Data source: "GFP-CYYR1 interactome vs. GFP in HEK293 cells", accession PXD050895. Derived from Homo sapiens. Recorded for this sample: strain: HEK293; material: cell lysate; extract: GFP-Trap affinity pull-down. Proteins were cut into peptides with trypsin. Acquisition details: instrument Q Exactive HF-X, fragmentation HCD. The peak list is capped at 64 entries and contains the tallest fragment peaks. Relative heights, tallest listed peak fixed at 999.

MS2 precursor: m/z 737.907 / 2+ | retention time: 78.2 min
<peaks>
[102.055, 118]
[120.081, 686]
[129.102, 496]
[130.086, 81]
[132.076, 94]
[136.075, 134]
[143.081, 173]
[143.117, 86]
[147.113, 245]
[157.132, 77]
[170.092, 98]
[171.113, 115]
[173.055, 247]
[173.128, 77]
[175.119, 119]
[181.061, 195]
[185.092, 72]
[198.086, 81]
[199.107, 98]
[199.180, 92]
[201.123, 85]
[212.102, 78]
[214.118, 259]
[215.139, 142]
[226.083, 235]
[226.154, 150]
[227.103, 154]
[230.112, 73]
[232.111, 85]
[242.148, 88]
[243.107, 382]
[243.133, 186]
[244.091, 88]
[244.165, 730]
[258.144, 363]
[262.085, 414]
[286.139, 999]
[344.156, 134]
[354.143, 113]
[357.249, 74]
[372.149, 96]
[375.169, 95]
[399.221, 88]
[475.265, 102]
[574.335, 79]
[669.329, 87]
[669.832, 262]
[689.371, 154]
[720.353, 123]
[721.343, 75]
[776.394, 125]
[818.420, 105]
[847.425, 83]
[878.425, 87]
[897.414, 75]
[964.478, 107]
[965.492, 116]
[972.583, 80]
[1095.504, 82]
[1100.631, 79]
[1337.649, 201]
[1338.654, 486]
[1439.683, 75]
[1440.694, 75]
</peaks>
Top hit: NM[Oxidation]LQFNLQILPK
Assignment confidence: very high, 99%
Also possible: none
Mods: oxidation on M2
Molecular formula: C67H111N17O18S
Calculated monoisotopic mass: 1473.8014 Da
Explained intensity: 28%
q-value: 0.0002
Identified fragments: 120.081: immonium F; 129.102: y1-H2O; 130.086: y1-NH3; 147.113: y1; 198.086: b2-CH4SO; 226.154: y2-H2O; 244.165: y2; 262.085: b2; 357.249: y3; 375.169: b3; 972.583: y8
Likely interfering peptide: DGLLENQTPEFFQDVCKPK (3+), giving 173.055: b2; 286.139: b3; 399.221: b4; 475.265: y4; 574.335: y5; 1337.649: y11